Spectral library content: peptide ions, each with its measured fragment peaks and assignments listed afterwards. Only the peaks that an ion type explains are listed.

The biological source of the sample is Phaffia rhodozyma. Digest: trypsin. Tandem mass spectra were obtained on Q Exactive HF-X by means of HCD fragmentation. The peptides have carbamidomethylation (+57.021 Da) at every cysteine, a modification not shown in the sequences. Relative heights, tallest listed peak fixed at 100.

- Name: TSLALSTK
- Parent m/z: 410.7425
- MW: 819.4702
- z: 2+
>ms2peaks
129.102 / 68 "y1-H2O"; 130.086 / 41 "y1-NH3"; 147.113 / 100 "y1"; 161.092 / 85 "a2"; 189.087 / 54 "b2"; 248.160 / 23 "y2"
284.160 / 21 "b3-H2O"; 335.192 / 56 "y3"; 448.276 / 34 "y4"; 519.313 / 90 "y5"; 632.397 / 86 "y6"; 719.428 / 36 "y7"
Reliability: 99%

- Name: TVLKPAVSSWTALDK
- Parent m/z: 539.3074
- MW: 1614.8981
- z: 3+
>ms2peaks
129.102 / 60 "y1-H2O"; 130.086 / 8 "y1-NH3"; 147.113 / 18 "y1"; 159.092 / 48 "imm W"; 173.128 / 100 "a2"; 201.123 / 45 "b2"
245.111 / 9 "y2-NH3"; 262.140 / 12 "y2"; 375.223 / 10 "y3"; 446.262 / 15 "y4"; 547.308 / 30 "y5"; 587.809 / 12 "y11++"
610.392 / 11 "b6"; 733.388 / 14 "y6"; 820.420 / 10 "y7"; 907.452 / 18 "y8"; 1174.611 / 15 "y11"
Reliability: 99%

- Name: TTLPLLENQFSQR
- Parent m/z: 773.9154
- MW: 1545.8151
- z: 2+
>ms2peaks
120.081 / 41 "imm F"; 175.119 / 13 "y1"; 185.092 / 52 "b2-H2O"; 203.102 / 24 "b2"; 298.176 / 31 "b3-H2O"; 324.228 / 17 "internal LPL"
390.210 / 13 "y3"; 537.277 / 17 "y4"; 607.812 / 9 "y10-NH3++"; 616.325 / 81 "y10++"; 672.867 / 12 "y11++"; 779.378 / 32 "y6"
908.421 / 53 "y7"; 1021.503 / 59 "y8"; 1134.595 / 21 "y9"; 1231.643 / 100 "y10"
Reliability: 99%

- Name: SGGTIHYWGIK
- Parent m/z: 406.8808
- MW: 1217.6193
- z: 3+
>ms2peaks
110.071 / 68 "imm H"; 117.066 / 66 "a2"; 129.102 / 62 "y1-H2O"; 130.086 / 76 "y1-NH3"; 131.082 / 10 "internal GT-CO"; 136.076 / 14 "imm Y"
145.061 / 64 "b2"; 147.113 / 100 "y1"; 159.076 / 8 "internal GT"; 159.092 / 12 "imm W"; 184.072 / 10 "b3-H2O"; 198.087 / 8 "internal GGT-H2O"
216.098 / 27 "internal GGT"; 223.155 / 9 "internal IH-CO"; 251.149 / 15 "internal IH"; 260.196 / 17 "y2"; 273.134 / 9 "internal HY-CO"; 301.129 / 13 "internal HY"
317.218 / 28 "y3"; 402.213 / 67 "y6++"; 409.218 / 13 "internal GTIH"; 458.755 / 16 "y7++"; 487.209 / 8 "internal HYW"; 503.297 / 46 "y4"
509.281 / 10 "y8++"; 528.785 / 16 "y9-H2O++"; 537.790 / 23 "y9++"; 544.230 / 12 "internal HYWG"; 557.293 / 10 "y10-H2O++"; 566.299 / 42 "y10++"
666.360 / 62 "y5"; 803.419 / 68 "y6"; 916.502 / 10 "y7"
Reliability: 99%

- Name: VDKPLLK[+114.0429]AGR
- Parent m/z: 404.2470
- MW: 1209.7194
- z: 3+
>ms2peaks
175.119 / 48 "y1"; 187.108 / 29 "a2"; 215.103 / 15 "b2"; 232.141 / 27 "y2"; 303.177 / 75 "y3"; 434.771 / 80 "y7++"
498.819 / 24 "y8++"; 545.315 / 61 "y4"; 556.335 / 21 "y9++"; 658.400 / 41 "y5"; 771.485 / 19 "y6"; 868.535 / 100 "y7"
Reliability: 99%

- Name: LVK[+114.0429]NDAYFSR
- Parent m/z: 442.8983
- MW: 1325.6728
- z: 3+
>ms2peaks
120.081 / 23 "imm F"; 136.076 / 100 "imm Y"; 158.092 / 5 "y1-NH3"; 175.119 / 24 "y1"; 185.165 / 43 "a2"; 205.114 / 5 "y3++"
213.160 / 14 "b2"; 245.124 / 11 "y2-NH3"; 262.151 / 28 "y2"; 283.144 / 45 "internal YF-CO"; 286.645 / 5 "y4++"; 311.139 / 6 "internal YF"
392.192 / 4 "y3-NH3"; 409.219 / 81 "y3"; 455.298 / 4 "b3"; 472.215 / 11 "internal K[+114.0429]ND"; 543.252 / 12 "internal K[+114.0429]NDA"; 572.282 / 82 "y4"
684.365 / 5 "b5"; 755.405 / 5 "b6"; 758.347 / 8 "y6"; 872.387 / 9 "y7"
Reliability: 99%